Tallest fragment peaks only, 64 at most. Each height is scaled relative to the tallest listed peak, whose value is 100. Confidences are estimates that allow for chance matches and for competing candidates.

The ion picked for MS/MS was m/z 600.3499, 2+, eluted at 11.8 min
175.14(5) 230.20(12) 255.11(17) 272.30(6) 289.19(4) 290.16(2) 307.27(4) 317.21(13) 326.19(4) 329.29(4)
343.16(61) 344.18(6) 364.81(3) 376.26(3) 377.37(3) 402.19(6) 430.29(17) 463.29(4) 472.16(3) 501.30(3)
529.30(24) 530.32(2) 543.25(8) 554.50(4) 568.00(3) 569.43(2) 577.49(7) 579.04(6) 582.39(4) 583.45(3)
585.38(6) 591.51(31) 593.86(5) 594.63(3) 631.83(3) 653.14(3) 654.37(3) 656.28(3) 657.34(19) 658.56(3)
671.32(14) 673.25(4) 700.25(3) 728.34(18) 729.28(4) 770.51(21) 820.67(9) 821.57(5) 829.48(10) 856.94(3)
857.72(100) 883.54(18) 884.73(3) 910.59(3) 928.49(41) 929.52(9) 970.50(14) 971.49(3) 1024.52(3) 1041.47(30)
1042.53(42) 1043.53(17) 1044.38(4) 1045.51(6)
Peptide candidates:
1) [+229.1629]-SLVQAEAPR (99%)
Modified residues: a TMT 6/10/11-plex tag on the N-terminus
Formula: C49[13C]4H91N14[15N]O16
Calculated monoisotopic mass: 1198.6873 Da
Precursor error: -1.7 ppm
From protein: Mitochondrial import inner membrane translocase subunit Tim29 (TIMM29, Q9BSF4)
Protein positions: 252-260
Precursor neutral mass: 1198.685 Da
Peptide ends: one end was not made by the enzyme
Residues whose order the peaks leave open: none
What each peak is: y1 175.14, y2-NH3 255.11, a1 289.19, b1 317.21, y3-NH3 326.19, y3 343.16, a2 402.19, b2 430.29, y4 472.16, a3 501.30, b3 529.30, b3 iso1 530.32, y5 543.25, p-H2O++ 591.51, y6-NH3 654.37, b4 657.34, y6 671.32, b5 728.34, b5 iso1 729.28, y7 770.51, a6 829.48, y8 883.54, y8 iso1 884.73, b7-H2O 910.59, b7 928.49, b7 iso1 929.52

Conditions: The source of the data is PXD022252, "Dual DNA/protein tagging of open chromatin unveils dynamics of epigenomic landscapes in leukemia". In terms of species, the sample is from Homo sapiens. Experimental condition: material: nuclear lysate; extract: streptavidin enrichment of biotin-tagged chromatin proteins. The digestion used trypsin. The mass spectrometer used was LTQ Orbitrap, with CID as the fragmentation method. Fragment masses are of low resolution, good to about 0.5 m/z.